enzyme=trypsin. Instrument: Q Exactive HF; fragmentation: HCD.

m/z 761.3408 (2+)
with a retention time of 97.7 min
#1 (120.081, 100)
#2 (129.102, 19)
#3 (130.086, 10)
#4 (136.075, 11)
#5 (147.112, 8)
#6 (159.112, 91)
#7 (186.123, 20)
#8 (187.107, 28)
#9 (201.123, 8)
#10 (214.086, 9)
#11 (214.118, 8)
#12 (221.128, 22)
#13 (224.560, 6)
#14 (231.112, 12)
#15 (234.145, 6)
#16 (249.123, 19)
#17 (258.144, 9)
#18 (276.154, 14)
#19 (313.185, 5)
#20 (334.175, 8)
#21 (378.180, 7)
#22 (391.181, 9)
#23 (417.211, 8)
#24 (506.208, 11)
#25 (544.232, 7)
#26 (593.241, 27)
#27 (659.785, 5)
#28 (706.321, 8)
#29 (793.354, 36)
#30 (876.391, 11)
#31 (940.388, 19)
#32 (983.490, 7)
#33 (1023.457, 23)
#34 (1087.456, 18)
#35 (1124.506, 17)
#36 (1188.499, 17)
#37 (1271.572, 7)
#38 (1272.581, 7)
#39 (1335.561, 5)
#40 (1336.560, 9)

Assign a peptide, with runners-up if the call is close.
SVFTFM[Oxidation]SLSDDEK (confident)

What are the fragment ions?
  147.112 y1
  276.154 y2
  391.181 y3
  506.208 y4
  593.241 y5
  706.321 y6
  793.354 y7
  940.388 y8
  1087.456 y9
  544.232 y9²⁺
  1188.499 y10
  1335.561 y11
  187.107 b2
  334.175 b3
  129.102 y1-H2O
  130.086 y1-NH3
  258.144 y2-H2O
  876.391 y8-CH4SO
  1023.457 y9-CH4SO
  1124.506 y10-CH4SO
  1271.572 y11-CH4SO
  417.211 b4-H2O
  159.112 a2
  201.123 int SL
  221.128 int FT-CO
  231.112 int FT-H2O
  249.123 int FT
  120.081 imm. F
  1272.581 y11-CH4SO M+1

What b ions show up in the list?
b2 and b3.